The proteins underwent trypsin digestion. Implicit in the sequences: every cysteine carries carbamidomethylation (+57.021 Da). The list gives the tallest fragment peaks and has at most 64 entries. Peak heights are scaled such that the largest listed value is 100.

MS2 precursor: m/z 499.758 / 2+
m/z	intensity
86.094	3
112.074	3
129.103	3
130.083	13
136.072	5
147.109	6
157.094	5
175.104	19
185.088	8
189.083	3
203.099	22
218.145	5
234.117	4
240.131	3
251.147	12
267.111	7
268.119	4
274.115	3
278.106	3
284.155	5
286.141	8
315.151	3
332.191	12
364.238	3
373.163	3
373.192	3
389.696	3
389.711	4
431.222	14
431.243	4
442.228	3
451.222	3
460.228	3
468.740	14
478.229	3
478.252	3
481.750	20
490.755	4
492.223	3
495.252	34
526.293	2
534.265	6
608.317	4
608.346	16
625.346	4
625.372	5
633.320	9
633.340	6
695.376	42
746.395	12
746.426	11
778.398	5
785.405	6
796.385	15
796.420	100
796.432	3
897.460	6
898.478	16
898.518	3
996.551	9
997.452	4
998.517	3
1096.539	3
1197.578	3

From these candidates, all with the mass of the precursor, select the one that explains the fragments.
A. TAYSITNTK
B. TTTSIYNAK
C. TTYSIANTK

B
Matched b and y ions: 2 for A, 7 for B and 3 for C.

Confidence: almost certain, 99%
Marked peaks:
147.109,y1
218.145,y2
332.191,y3
495.252,y4
608.346,y5
695.376,y6
796.420,y7
897.460,y8
203.099,b2
129.103,y1-H2O
130.083,y1-NH3
478.229,y4-NH3
778.398,y7-H2O
389.711,y7-H2O++
185.088,b2-H2O
286.141,b3-H2O
373.163,b4-H2O
175.104,a2
490.755,parent-H2O++
86.094,imm(L/I)
136.072,imm(Y)